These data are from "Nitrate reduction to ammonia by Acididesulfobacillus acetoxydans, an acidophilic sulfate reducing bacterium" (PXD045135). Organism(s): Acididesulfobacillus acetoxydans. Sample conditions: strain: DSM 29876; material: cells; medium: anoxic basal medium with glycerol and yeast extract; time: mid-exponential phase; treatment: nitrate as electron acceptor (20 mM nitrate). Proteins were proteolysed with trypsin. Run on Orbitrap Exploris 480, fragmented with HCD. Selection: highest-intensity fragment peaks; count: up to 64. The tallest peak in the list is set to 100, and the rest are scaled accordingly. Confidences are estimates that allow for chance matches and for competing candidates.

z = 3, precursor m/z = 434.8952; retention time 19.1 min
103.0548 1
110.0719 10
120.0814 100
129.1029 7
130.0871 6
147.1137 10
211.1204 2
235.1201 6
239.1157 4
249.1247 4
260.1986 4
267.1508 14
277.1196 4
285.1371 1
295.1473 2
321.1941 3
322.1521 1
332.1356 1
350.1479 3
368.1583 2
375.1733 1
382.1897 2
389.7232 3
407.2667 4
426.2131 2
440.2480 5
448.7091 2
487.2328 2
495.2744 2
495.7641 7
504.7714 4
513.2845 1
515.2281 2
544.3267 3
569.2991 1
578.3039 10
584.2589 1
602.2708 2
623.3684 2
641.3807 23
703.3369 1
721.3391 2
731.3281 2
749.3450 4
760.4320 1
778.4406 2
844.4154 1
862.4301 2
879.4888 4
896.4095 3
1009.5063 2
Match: FFETHPHFLK
P(correct): 99%
PTMs: none
Elemental formula: C65H87N15O14
Calculated mass: 1301.6557 Da
Error: +6.2 ppm
Backbone bonds with an ion: 9 of 9
Organism: Acididesulfobacillus acetoxydans
Marked peaks: 110.0719 imm(H), 120.0814 imm(F), 129.1029 y1-H2O+, 130.0871 y1-NH3+, 147.1137 y1+, 211.1204 int. TH-CO, 235.1201 int. HP, 239.1157 int. TH, 249.1247 int. FE-CO, 260.1986 y2+, 267.1508 a2+, 277.1196 int. FE, 285.1371 int. HF, 295.1473 b2+, 321.1941 y5++, 350.1479 int. ETH-H2O, 368.1583 int. ETH, 382.1897 int. PHF, 389.7232 y6++, 407.2667 y3+, 440.2480 y7++, 448.7091 b7++, 495.2744 int. PHFL, 495.7641 y8-H2O++, 504.7714 y8++, 515.2281 int. FETH, 544.3267 y4+, 569.2991 y9-H2O++, 578.3039 y9++, 641.3807 y5+, 778.4406 y6+, 879.4888 y7+, 896.4095 b7+